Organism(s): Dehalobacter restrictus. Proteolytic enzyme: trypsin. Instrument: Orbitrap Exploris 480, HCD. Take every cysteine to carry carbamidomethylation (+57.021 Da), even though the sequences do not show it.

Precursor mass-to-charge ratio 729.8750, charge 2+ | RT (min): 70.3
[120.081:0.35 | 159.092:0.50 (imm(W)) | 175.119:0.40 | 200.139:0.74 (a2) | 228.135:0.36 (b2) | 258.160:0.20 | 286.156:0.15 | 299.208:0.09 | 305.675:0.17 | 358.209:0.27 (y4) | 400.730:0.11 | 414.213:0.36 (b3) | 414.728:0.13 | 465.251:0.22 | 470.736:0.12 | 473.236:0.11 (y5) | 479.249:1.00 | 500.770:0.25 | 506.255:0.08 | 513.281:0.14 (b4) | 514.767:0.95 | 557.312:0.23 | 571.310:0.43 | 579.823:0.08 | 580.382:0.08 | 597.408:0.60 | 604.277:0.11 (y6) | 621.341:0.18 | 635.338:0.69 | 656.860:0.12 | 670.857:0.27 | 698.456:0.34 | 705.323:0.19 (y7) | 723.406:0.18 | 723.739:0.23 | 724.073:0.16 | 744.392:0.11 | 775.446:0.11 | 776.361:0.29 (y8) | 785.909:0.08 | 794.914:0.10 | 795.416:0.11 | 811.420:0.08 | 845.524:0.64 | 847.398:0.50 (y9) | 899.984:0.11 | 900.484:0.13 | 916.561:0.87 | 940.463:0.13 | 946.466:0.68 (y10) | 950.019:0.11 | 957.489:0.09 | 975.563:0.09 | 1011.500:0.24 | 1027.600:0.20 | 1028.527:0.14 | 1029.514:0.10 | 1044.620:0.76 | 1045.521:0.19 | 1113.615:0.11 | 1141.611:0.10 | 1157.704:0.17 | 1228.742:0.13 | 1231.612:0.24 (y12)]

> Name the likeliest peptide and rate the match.
NIWVVAATMN(deam)GGPK - 98%

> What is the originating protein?
Pyridoxamine 5'-phosphate oxidase family protein (GQ588_10300, A0A857DJ64), residues 62 to 75.

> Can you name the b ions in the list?
b2, b3 and b4.

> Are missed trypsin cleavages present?
No missed cleavages.